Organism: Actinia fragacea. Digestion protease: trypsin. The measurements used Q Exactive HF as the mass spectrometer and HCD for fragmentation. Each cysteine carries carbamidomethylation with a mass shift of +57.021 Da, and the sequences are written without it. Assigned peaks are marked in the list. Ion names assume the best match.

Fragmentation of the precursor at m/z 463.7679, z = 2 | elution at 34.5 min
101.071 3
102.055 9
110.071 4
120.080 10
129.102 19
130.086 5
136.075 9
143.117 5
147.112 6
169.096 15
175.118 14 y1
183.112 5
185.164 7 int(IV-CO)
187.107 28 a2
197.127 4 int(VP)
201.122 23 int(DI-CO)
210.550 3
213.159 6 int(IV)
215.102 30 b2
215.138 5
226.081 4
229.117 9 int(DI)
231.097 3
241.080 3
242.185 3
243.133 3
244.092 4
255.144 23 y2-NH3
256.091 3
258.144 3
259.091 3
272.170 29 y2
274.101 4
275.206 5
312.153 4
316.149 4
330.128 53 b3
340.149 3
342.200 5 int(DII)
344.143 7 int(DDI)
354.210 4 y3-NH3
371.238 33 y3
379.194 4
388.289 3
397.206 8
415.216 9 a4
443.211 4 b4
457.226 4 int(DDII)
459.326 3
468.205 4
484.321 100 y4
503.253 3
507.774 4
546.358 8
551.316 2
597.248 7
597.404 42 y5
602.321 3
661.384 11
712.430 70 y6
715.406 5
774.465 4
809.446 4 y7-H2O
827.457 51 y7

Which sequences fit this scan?
VDDIIVPR
Match probability: 99%

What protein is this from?
Propionyl-CoA carboxylase beta chain, mitochondrial (LOC116286817, A0A6P8H929, Actinia tenebrosa), residues 449 to 456.

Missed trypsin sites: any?
Missed cleavages: none.